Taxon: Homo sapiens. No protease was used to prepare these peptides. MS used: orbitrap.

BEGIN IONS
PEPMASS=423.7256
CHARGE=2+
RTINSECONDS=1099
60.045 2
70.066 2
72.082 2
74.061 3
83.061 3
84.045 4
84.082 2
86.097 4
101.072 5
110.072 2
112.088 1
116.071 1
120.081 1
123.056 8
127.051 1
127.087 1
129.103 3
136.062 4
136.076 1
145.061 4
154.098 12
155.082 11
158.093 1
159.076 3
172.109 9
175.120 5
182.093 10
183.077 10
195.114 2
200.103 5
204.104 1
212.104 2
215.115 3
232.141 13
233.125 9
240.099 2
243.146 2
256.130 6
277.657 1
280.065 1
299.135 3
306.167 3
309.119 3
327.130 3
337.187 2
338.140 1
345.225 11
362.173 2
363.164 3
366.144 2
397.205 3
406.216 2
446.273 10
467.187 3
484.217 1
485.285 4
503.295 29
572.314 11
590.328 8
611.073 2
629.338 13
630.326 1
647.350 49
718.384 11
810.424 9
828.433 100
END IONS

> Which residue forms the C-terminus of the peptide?
R (arginine).

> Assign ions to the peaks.
60.045: Imm-S, 74.061: Imm-T, 84.045: Imm-Q-NH3, 86.097: Imm-L/I, 101.072: a1, 112.088: Imm-R-NH3, 127.051: internal GS-H2O, 145.061: internal GS, 158.093: y1-NH3, 159.076: internal GT, 172.109: a2, 175.120: y1, 182.093: b2-H2O, 183.077: b2-NH3, 200.103: b2, 215.115: y2-NH3, 232.141: y2, 240.099: b3-NH3, 243.146: y5-H2O 2+, 327.130: b4-NH3, 345.225: y3, 446.273: y4, 484.217: b6-H2O, 485.285: y5-H2O, 503.295: y5, 572.314: y6-H2O, 590.328: y6, 629.338: y7-H2O, 630.326: y7-NH3, 647.350: y7, 718.384: y8

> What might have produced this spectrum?
QAGSGTIGR [99%]